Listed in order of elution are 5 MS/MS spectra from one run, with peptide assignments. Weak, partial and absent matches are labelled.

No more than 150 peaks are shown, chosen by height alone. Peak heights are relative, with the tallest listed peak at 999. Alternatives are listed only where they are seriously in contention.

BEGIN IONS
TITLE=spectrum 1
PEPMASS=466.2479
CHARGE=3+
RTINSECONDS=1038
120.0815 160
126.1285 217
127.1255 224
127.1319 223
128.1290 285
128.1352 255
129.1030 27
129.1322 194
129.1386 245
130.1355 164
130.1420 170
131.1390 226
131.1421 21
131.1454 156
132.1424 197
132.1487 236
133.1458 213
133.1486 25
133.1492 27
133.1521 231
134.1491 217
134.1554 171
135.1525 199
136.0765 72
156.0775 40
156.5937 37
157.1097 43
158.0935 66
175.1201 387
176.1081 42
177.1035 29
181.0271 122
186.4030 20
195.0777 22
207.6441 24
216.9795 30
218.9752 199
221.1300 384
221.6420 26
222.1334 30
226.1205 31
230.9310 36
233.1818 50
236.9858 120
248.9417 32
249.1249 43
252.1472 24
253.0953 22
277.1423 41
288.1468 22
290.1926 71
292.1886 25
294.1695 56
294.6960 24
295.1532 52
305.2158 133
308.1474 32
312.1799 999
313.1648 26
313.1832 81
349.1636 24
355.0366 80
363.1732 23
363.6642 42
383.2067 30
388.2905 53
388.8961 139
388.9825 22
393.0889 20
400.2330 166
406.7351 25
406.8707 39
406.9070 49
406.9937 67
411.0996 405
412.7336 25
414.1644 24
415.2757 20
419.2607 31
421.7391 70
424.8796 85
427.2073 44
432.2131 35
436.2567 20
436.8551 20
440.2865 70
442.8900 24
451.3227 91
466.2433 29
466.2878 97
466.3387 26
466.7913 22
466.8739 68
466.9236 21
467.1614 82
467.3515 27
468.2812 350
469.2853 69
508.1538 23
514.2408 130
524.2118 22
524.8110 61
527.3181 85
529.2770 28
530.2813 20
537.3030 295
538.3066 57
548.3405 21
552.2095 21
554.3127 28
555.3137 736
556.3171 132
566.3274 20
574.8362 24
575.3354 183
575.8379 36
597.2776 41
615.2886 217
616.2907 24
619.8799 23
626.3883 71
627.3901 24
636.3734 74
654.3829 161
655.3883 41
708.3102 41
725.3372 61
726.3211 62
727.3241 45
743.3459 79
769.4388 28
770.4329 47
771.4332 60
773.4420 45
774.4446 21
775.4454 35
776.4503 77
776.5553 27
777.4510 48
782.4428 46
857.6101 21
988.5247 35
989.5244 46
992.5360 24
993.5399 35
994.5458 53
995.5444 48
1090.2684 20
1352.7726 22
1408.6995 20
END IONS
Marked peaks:
| m/z | ion |
|---|---|
| 175.1201 | y1 +R |
| 312.1799 | y2 +H |
| 156.5937 | y2++ |
| 427.2073 | y3 +D |
| 514.2408 | y4 +S |
| 615.2886 | y5 +T |
| 308.1474 | y5++ |
| 743.3459 | y6 +Q |
| 468.2812 | b1 +(+304.21)-Y |
| 555.3137 | b2 +S |
| 654.3829 | b3 +V |
| 782.4428 | b4 +Q |
| 157.1097 | y1-H2O |
| 158.0935 | y1-NH3 |
| 294.1695 | y2-H2O |
| 295.1532 | y2-NH3 |
| 597.2776 | y5-H2O |
| 725.3372 | y6-H2O |
| 726.3211 | y6-NH3 |
| 363.1732 | y6-H2O++ |
| 363.6642 | y6-NH3++ |
| 537.3030 | b2-H2O |
| 636.3734 | b3-H2O |
| 440.2865 | a1 |
| 527.3181 | a2 |
| 626.3883 | a3 |
| 466.2433 | prec+++ |
| 253.0953 | internal-DH |
| 136.0765 | imm(Y) |
| 305.2158 | tag ion |
| 126.1285 | tag reporter |
| 127.1255 | tag reporter |
| 127.1319 | tag reporter |
| 128.1290 | tag reporter |
| 128.1352 | tag reporter |
| 129.1322 | tag reporter |
| 129.1386 | tag reporter |
| 130.1355 | tag reporter |
| 130.1420 | tag reporter |
| 131.1390 | tag reporter |
| 131.1421 | tag reporter |
| 131.1454 | tag reporter |
| 132.1424 | tag reporter |
| 132.1487 | tag reporter |
| 133.1458 | tag reporter |
| 133.1486 | tag reporter |
| 133.1492 | tag reporter |
| 133.1521 | tag reporter |
| 134.1491 | tag reporter |
| 134.1554 | tag reporter |
| 135.1525 | tag reporter |
| 313.1832 | y2 iso1 |
| 469.2853 | b1 iso1 |
| 538.3066 | b2-H2O iso1 |
| 556.3171 | b2 iso1 |
| 616.2907 | y5 iso1 |
| 627.3901 | a3 iso1 |
| 655.3883 | b3 iso1 |
| 727.3241 | y6-NH3 iso1 |
Top hit: (+304.21)-YSVQTSDHR
Conf.: very strong, 99%
Not ruled out: nothing close
Calculated mass: 1395.7067 Da

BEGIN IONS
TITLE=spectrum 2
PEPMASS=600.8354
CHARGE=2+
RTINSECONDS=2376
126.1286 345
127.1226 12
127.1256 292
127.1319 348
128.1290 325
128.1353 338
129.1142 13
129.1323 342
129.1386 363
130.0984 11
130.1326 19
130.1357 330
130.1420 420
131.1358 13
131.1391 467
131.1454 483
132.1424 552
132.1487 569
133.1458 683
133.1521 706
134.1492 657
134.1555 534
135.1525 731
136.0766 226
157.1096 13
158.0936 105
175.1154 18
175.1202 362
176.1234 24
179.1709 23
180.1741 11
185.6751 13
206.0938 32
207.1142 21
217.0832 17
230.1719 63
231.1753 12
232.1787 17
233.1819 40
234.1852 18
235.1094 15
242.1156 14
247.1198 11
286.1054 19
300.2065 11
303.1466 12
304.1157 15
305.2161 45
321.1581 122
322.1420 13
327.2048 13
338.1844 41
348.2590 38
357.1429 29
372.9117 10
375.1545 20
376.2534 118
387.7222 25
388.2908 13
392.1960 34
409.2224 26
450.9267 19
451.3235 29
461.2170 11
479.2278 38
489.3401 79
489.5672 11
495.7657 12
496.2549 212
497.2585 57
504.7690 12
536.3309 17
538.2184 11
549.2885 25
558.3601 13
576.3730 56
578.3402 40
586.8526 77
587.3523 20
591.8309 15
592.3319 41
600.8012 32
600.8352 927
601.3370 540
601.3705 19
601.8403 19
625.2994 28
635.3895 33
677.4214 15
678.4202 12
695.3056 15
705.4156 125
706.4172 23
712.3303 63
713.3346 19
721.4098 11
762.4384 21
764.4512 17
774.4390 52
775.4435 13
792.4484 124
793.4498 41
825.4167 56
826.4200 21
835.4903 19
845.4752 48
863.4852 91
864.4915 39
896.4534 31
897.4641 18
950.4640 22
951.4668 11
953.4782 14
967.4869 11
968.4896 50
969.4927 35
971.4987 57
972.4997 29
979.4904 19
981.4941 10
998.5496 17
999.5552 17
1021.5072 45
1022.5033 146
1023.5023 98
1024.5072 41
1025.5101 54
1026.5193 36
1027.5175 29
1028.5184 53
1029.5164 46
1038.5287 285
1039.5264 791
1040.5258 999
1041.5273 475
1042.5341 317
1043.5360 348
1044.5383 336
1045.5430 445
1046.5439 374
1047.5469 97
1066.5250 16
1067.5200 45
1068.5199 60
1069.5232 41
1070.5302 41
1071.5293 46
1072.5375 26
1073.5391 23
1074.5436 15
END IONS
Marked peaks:
| m/z | ion |
|---|---|
| 175.1202 | y1 +R |
| 338.1844 | y2 +Y |
| 409.2224 | y3 +A |
| 496.2549 | y4 +S |
| 625.2994 | y5 +E |
| 712.3303 | y6 +S |
| 825.4167 | y7 +L |
| 376.2534 | b1 +(+304.21)-A |
| 489.3401 | b2 +L |
| 576.3730 | b3 +S |
| 705.4156 | b4 +E |
| 792.4484 | b5 +S |
| 863.4852 | b6 +A |
| 157.1096 | y1-H2O |
| 158.0936 | y1-NH3 |
| 321.1581 | y2-NH3 |
| 392.1960 | y3-NH3 |
| 479.2278 | y4-NH3 |
| 695.3056 | y6-NH3 |
| 558.3601 | b3-H2O |
| 774.4390 | b5-H2O |
| 845.4752 | b6-H2O |
| 348.2590 | a1 |
| 677.4214 | a4 |
| 764.4512 | a5 |
| 835.4903 | a6 |
| 591.8309 | prec-H2O++ |
| 600.8352 | prec++ |
| 286.1054 | internal-SES-H2O |
| 304.1157 | internal-SES |
| 322.1420 | internal-SAY |
| 375.1545 | internal-SESA |
| 129.1142 | imm(R) |
| 136.0766 | imm(Y) |
| 305.2161 | tag ion |
| 126.1286 | tag reporter |
| 127.1226 | tag reporter |
| 127.1256 | tag reporter |
| 127.1319 | tag reporter |
| 128.1290 | tag reporter |
| 128.1353 | tag reporter |
| 129.1323 | tag reporter |
| 129.1386 | tag reporter |
| 130.1326 | tag reporter |
| 130.1357 | tag reporter |
| 130.1420 | tag reporter |
| 131.1358 | tag reporter |
| 131.1391 | tag reporter |
| 131.1454 | tag reporter |
| 132.1424 | tag reporter |
| 132.1487 | tag reporter |
| 133.1458 | tag reporter |
| 133.1521 | tag reporter |
| 134.1492 | tag reporter |
| 134.1555 | tag reporter |
| 135.1525 | tag reporter |
| 176.1234 | y1 iso1 |
| 497.2585 | y4 iso1 |
| 601.3370 | prec++ iso1 |
| 601.8403 | prec++ iso2 |
| 678.4202 | a4 iso1 |
| 706.4172 | b4 iso1 |
| 713.3346 | y6 iso1 |
| 775.4435 | b5-H2O iso1 |
| 793.4498 | b5 iso1 |
| 826.4200 | y7 iso1 |
| 864.4915 | b6 iso1 |
Top hit: (+304.21)-ALSESAYR
Conf.: moderate, 75%
Not ruled out: nothing close

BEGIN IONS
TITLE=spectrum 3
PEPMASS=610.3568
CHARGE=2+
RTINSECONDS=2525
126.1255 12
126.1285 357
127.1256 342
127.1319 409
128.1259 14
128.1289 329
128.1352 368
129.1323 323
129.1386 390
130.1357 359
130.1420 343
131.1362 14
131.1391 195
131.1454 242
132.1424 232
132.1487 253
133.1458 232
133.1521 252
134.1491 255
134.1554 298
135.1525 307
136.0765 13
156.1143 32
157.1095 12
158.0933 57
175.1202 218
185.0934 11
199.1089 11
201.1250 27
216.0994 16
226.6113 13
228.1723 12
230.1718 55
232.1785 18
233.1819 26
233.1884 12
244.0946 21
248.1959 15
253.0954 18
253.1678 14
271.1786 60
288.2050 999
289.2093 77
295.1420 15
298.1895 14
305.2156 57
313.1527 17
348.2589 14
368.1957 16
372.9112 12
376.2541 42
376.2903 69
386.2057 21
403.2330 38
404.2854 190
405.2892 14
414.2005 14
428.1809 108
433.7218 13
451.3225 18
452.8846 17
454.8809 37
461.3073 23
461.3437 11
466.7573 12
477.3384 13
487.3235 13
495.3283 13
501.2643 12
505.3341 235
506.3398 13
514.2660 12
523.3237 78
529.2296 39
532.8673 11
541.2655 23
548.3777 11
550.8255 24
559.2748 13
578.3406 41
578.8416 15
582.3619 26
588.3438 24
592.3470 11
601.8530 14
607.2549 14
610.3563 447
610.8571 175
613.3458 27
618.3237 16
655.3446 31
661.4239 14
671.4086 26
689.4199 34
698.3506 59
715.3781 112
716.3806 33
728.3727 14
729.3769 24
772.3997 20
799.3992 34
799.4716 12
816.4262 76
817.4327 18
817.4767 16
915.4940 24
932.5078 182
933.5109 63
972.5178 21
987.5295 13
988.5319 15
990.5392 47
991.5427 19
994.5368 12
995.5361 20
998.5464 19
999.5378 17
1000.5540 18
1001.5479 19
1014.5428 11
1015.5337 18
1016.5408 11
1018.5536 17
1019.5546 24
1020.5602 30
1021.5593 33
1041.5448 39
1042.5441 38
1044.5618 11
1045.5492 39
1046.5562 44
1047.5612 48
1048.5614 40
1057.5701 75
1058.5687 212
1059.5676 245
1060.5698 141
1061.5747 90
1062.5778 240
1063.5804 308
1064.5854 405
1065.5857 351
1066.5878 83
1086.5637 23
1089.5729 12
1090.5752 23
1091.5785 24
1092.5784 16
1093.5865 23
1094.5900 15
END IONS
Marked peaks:
| m/z | ion |
|---|---|
| 175.1202 | y1 +R |
| 288.2050 | y2 +L |
| 403.2330 | y3 +D |
| 618.3237 | y5 +SQ |
| 715.3781 | y6 +P |
| 816.4262 | y7 +T |
| 404.2854 | b1 +(+304.21)-V |
| 505.3341 | b2 +T |
| 689.4199 | b4 +PS |
| 817.4767 | b5 +Q |
| 932.5078 | b6 +D |
| 157.1095 | y1-H2O |
| 158.0933 | y1-NH3 |
| 271.1786 | y2-NH3 |
| 386.2057 | y3-NH3 |
| 514.2660 | y4-NH3 |
| 698.3506 | y6-NH3 |
| 799.3992 | y7-NH3 |
| 487.3235 | b2-H2O |
| 671.4086 | b4-H2O |
| 799.4716 | b5-H2O |
| 376.2903 | a1 |
| 477.3384 | a2 |
| 661.4239 | a4 |
| 610.3563 | prec++ |
| 185.0934 | internal-PS |
| 199.1089 | internal-TP |
| 216.0994 | internal-SQ |
| 244.0946 | internal-QD |
| 295.1420 | internal-PSQ-H2O |
| 313.1527 | internal-PSQ |
| 414.2005 | internal-TPSQ |
| 428.1809 | internal-PSQD |
| 541.2655 | internal-PSQDL |
| 305.2156 | tag ion |
| 126.1255 | tag reporter |
| 126.1285 | tag reporter |
| 127.1256 | tag reporter |
| 127.1319 | tag reporter |
| 128.1259 | tag reporter |
| 128.1289 | tag reporter |
| 128.1352 | tag reporter |
| 129.1323 | tag reporter |
| 129.1386 | tag reporter |
| 130.1357 | tag reporter |
| 130.1420 | tag reporter |
| 131.1362 | tag reporter |
| 131.1391 | tag reporter |
| 131.1454 | tag reporter |
| 132.1424 | tag reporter |
| 132.1487 | tag reporter |
| 133.1458 | tag reporter |
| 133.1521 | tag reporter |
| 134.1491 | tag reporter |
| 134.1554 | tag reporter |
| 135.1525 | tag reporter |
| 289.2093 | y2 iso1 |
| 405.2892 | b1 iso1 |
| 506.3398 | b2 iso1 |
| 610.8571 | prec++ iso1 |
| 716.3806 | y6 iso1 |
| 817.4327 | y7 iso1 |
| 933.5109 | b6 iso1 |
Top hit: (+304.21)-VTPSQDLR
Conf.: very strong, 99%
Not ruled out: nothing close
Calculated mass: 1218.6893 Da

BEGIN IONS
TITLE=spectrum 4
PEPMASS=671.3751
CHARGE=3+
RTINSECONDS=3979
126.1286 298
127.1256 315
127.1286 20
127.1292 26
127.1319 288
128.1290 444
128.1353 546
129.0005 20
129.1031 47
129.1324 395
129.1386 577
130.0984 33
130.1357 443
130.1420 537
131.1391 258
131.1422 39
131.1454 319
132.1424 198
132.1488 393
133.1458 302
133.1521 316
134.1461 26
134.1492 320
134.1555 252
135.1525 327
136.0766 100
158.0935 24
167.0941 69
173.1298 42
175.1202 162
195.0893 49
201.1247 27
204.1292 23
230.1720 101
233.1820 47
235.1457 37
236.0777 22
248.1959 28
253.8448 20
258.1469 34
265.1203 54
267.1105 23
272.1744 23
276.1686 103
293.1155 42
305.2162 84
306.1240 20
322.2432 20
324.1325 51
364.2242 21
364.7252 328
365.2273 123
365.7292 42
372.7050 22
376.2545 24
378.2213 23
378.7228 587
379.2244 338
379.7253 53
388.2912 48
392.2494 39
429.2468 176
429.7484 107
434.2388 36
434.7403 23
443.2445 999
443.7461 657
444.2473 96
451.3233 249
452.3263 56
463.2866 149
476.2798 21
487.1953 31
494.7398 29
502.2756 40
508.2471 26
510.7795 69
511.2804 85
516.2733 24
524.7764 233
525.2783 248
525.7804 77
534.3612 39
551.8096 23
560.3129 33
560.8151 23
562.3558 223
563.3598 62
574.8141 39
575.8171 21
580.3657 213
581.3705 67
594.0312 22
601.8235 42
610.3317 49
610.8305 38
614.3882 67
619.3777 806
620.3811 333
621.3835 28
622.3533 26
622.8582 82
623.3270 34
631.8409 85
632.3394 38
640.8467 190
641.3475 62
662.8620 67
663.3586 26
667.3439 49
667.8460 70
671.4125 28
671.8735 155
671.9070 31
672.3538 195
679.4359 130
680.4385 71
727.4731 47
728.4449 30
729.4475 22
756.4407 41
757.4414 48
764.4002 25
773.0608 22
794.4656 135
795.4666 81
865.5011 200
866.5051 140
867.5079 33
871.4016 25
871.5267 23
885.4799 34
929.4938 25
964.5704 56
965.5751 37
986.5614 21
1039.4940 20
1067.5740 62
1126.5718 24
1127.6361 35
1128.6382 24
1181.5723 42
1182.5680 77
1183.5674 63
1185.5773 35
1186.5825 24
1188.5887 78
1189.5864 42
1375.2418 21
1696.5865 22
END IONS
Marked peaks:
| m/z | ion |
|---|---|
| 451.3233 | y1 +K(+304.21) |
| 580.3657 | y2 +E |
| 679.4359 | y3 +V |
| 794.4656 | y4 +D |
| 865.5011 | y5 +A |
| 964.5704 | y6 +V |
| 1127.6361 | y7 +Y |
| 392.2494 | b1 +(+304.21)-S |
| 463.2866 | b2 +A |
| 562.3558 | b3 +V |
| 619.3777 | b4 +G |
| 756.4407 | b5 +H |
| 378.7228 | b5++ |
| 885.4799 | b6 +E |
| 443.2445 | b6++ |
| 524.7764 | b7++ +Y |
| 667.3439 | b10++ +VAD |
| 434.2388 | b6-H2O++ |
| 534.3612 | a3 |
| 728.4449 | a5 |
| 167.0941 | internal-GH-CO |
| 195.0893 | internal-GH |
| 265.1203 | internal-EY-CO |
| 267.1105 | internal-HE |
| 293.1155 | internal-EY |
| 306.1240 | internal-GHE-H2O |
| 324.1325 | internal-GHE |
| 487.1953 | internal-GHEY |
| 136.0766 | imm(Y) |
| 305.2162 | tag ion |
| 126.1286 | tag reporter |
| 127.1256 | tag reporter |
| 127.1286 | tag reporter |
| 127.1292 | tag reporter |
| 127.1319 | tag reporter |
| 128.1290 | tag reporter |
| 128.1353 | tag reporter |
| 129.1324 | tag reporter |
| 129.1386 | tag reporter |
| 130.1357 | tag reporter |
| 130.1420 | tag reporter |
| 131.1391 | tag reporter |
| 131.1422 | tag reporter |
| 131.1454 | tag reporter |
| 132.1424 | tag reporter |
| 132.1488 | tag reporter |
| 133.1458 | tag reporter |
| 133.1521 | tag reporter |
| 134.1461 | tag reporter |
| 134.1492 | tag reporter |
| 134.1555 | tag reporter |
| 135.1525 | tag reporter |
| 379.2244 | b5++ iso1 |
| 379.7253 | b5++ iso2 |
| 434.7403 | b6-H2O++ iso1 |
| 443.7461 | b6++ iso1 |
| 444.2473 | b6++ iso2 |
| 452.3263 | y1 iso1 |
| 525.2783 | b7++ iso1 |
| 525.7804 | b7++ iso2 |
| 563.3598 | b3 iso1 |
| 581.3705 | y2 iso1 |
| 620.3811 | b4 iso1 |
| 621.3835 | b4 iso2 |
| 667.8460 | b10++ iso1 |
| 680.4385 | y3 iso1 |
| 729.4475 | a5 iso1 |
| 795.4666 | y4 iso1 |
| 866.5051 | y5 iso1 |
| 867.5079 | y5 iso2 |
| 965.5751 | y6 iso1 |
| 1128.6382 | y7 iso1 |
Top hit: (+304.21)-SAVGHEYVADVEK(+304.21)
Conf.: very strong, 99%
Not ruled out: nothing close
Calculated mass: 2011.0872 Da

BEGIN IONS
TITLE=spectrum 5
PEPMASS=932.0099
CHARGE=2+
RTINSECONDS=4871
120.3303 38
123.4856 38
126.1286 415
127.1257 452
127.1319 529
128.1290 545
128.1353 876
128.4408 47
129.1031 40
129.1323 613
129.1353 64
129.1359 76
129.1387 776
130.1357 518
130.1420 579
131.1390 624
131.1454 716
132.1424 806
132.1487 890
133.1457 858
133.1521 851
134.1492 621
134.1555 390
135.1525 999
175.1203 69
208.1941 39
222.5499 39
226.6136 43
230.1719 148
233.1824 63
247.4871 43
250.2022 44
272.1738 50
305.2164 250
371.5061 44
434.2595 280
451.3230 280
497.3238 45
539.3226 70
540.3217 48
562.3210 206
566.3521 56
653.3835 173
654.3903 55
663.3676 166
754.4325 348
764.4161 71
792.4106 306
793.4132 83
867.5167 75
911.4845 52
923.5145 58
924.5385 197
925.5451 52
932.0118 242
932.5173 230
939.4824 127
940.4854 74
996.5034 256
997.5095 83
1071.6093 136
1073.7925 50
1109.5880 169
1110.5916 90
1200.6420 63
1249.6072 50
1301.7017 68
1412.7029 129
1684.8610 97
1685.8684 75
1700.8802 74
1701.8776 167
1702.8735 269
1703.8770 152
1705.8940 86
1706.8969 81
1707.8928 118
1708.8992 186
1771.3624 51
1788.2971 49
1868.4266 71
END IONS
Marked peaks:
| m/z | ion |
|---|---|
| 451.3230 | y1 +K(+304.21) |
| 566.3521 | y2 +D |
| 653.3835 | y3 +S |
| 754.4325 | y4 +T |
| 867.5167 | y5 +I |
| 924.5385 | y6 +G |
| 1071.6093 | y7 +F |
| 1200.6420 | y8 +E |
| 1301.7017 | y9 +T |
| 434.2595 | b1 +(+304.21)-E |
| 562.3210 | b2 +Q |
| 663.3676 | b3 +T |
| 792.4106 | b4 +E |
| 939.4824 | b5 +F |
| 996.5034 | b6 +G |
| 1109.5880 | b7 +I |
| 1412.7029 | b10 +TSD |
| 764.4161 | a4 |
| 911.4845 | a5 |
| 932.0118 | prec++ |
| 305.2164 | tag ion |
| 126.1286 | tag reporter |
| 127.1257 | tag reporter |
| 127.1319 | tag reporter |
| 128.1290 | tag reporter |
| 128.1353 | tag reporter |
| 129.1323 | tag reporter |
| 129.1353 | tag reporter |
| 129.1359 | tag reporter |
| 129.1387 | tag reporter |
| 130.1357 | tag reporter |
| 130.1420 | tag reporter |
| 131.1390 | tag reporter |
| 131.1454 | tag reporter |
| 132.1424 | tag reporter |
| 132.1487 | tag reporter |
| 133.1457 | tag reporter |
| 133.1521 | tag reporter |
| 134.1492 | tag reporter |
| 134.1555 | tag reporter |
| 135.1525 | tag reporter |
| 654.3903 | y3 iso1 |
| 793.4132 | b4 iso1 |
| 925.5451 | y6 iso1 |
| 932.5173 | prec++ iso1 |
| 940.4854 | b5 iso1 |
| 997.5095 | b6 iso1 |
| 1110.5916 | b7 iso1 |
Top hit: (+304.21)-EQTEFGITSDK(+304.21)
Conf.: very strong, 99%
Not ruled out: nothing close
Calculated mass: 1861.9919 Da

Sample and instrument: This one is from Mus musculus. The study examines how protein solubility in mouse cerebellum changes with age, profiling soluble and insoluble (insolubilome) tissue fractions. Samples were pooled in one 18-plex TMT set, and each run is one basic pH reverse phase fraction of that pooled mix. The sample: run type: fraction series; material: cerebellum; fraction: 54. Cleaved with trypsin. Instrument = Orbitrap Exploris 480; fragmentation = HCD.